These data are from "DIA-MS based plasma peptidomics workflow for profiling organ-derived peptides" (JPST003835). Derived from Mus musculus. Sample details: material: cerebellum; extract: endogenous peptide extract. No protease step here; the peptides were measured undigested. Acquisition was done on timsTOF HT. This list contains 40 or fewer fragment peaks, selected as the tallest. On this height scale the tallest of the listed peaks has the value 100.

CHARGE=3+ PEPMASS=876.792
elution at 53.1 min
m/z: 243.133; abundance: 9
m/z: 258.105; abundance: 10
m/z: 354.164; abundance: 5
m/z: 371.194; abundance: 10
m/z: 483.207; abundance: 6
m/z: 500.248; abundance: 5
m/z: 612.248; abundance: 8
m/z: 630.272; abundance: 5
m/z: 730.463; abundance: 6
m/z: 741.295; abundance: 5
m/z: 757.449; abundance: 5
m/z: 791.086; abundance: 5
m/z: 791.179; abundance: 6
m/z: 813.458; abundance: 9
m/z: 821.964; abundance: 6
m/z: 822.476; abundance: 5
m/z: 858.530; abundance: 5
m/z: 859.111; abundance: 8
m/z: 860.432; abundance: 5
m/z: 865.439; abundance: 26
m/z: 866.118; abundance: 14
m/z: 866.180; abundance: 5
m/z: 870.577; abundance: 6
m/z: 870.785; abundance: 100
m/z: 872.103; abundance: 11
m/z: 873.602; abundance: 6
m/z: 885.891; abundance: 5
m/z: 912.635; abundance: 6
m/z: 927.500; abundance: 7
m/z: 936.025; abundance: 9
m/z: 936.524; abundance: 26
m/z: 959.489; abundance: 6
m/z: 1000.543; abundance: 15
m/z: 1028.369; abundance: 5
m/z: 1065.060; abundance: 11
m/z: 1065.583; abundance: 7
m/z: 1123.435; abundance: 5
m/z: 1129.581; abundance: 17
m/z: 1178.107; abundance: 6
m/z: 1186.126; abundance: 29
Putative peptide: QELEEELDEAVERSLQSILRKN, probability 90%
PTMs: none; Bonds covered: 9 of 21; Residues whose order the peaks leave open: Q1-E2, L7-D8, A10-L15, S17-N22
Identified fragments:
internal EL	243.133
b2	258.105
b3-NH3	354.164
b3	371.194
b4-NH3	483.207
b5-NH3	612.248
y6	730.463
b6-NH3	741.295
y13++	757.449
y20+++	791.086
y14-NH3++	813.458
y14++	821.964
y7	858.530
p-H2O+++	870.785
y16-NH3++	927.500
y16++	936.025
y17++	1000.543
y18++	1065.060
y19++	1129.581
y20++	1186.126